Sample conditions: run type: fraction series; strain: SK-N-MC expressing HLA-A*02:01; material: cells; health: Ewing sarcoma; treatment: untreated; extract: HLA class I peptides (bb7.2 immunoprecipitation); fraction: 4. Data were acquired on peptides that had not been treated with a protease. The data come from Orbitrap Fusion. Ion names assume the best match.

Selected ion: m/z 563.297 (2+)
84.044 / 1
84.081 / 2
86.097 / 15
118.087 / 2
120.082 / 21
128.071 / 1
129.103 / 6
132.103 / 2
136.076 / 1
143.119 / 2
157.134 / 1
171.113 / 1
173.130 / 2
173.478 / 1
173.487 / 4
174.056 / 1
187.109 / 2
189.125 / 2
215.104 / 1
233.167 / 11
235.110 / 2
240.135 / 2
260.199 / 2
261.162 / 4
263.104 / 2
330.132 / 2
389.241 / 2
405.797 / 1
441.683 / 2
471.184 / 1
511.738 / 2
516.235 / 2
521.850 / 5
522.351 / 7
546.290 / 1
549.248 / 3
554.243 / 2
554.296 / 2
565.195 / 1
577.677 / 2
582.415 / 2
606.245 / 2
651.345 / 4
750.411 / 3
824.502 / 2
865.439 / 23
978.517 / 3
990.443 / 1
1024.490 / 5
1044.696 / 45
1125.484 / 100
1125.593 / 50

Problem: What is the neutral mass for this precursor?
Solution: In daltons, 1124.579, from (m/z − 1.00728) × 2.

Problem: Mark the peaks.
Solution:
imm(E-H2O): 84.04
imm(K-NH3): 84.08
imm(L/I): 86.10
imm(F): 120.08
y1+: 132.10
a2+: 233.17
y2+: 260.20
b2+: 261.16
DVD internal: 330.13
y3+: 389.24
p-H2O++: 554.30
y5+: 651.35
y6+: 750.41
y7+: 865.44
y8+: 978.52
p+: 1125.59

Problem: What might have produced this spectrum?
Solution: FLDVDFEKL
Estimated confidence: 0.99

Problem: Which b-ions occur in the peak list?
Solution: b2.

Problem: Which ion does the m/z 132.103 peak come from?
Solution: m/z 132.103 is assigned as y1+, that is, the last residue (L), charge 1+.

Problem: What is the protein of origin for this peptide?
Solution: Neurobeachin-like protein 1 (NBEAL1, Q6ZS30), residues 37 to 45.